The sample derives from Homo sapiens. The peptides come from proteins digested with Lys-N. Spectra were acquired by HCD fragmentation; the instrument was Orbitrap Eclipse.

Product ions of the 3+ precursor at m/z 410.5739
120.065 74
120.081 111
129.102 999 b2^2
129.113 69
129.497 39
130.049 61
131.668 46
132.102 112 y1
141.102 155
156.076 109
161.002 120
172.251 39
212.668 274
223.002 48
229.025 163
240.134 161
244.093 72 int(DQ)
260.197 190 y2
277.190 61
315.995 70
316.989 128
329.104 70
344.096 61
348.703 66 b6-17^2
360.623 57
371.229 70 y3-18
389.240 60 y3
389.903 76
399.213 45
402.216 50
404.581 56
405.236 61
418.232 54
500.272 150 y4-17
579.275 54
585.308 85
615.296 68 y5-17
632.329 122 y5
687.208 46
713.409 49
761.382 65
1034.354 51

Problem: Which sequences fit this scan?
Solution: KKLVEDQEKL
Probability: 99%

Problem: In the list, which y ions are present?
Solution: y1, y2, y3 and y5.